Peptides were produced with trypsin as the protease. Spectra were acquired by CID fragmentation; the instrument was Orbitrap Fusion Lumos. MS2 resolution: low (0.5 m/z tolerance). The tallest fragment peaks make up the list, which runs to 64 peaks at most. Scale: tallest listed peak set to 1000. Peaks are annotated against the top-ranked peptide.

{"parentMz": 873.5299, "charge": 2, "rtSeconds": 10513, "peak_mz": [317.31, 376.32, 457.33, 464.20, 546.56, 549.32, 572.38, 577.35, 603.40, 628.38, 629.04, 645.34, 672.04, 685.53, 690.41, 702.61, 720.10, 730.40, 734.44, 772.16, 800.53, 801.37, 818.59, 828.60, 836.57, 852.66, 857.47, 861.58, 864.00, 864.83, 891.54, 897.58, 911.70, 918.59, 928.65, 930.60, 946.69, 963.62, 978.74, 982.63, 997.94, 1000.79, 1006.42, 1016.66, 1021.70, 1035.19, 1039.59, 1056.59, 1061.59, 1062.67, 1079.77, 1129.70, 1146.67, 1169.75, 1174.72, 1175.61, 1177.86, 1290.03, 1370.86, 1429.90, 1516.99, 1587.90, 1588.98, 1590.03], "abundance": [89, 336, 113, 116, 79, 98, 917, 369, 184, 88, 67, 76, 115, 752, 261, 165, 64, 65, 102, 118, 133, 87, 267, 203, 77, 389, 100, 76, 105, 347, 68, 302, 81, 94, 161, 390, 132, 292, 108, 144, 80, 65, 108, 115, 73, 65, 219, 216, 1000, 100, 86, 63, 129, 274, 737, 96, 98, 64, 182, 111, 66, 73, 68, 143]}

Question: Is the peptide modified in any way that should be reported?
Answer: Yes, it carries a TMT 6/10/11-plex tag on the N-terminus and a TMT 6/10/11-plex tag on K11.

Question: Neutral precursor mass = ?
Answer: 1745.045 Da, which is the difference m/z − 1.00728 multiplied by 2.

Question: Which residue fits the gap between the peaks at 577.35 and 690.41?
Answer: The match is leucine or isoleucine (L/I): gap 113.06, residue mass 113.08.

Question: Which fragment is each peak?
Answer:
* 317.31 = b1
* 376.32 = y1
* 457.33 = y2-H2O
* 464.20 = b2
* 549.32 = a3
* 572.38 = y3
* 577.35 = b3
* 685.53 = y4
* 690.41 = b4
* 800.53 = y5 or b5-H2O
* 818.59 = b5
* 864.83 = precursor-H2O^2
* 918.59 = a6
* 928.65 = y6
* 946.69 = b6
* 1039.59 = y7-NH3
* 1056.59 = y7
* 1061.59 = b7
* 1062.67 = b7+i
* 1146.67 = a8
* 1169.75 = y8
* 1174.72 = b8
* 1175.61 = b8+i
* 1370.86 = b10
* 1429.90 = y10

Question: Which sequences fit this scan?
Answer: [+229.1629]-SFIIQQDIPVK[+229.1629] (confidence 0.99)

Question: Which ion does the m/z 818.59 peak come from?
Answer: Assignment for m/z 818.59: b5, i.e. the first 5 residues (SFIIQ), charge 1+.

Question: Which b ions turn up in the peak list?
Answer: b1, b2, b3, b4, b5, b6, b7, b8 and b10.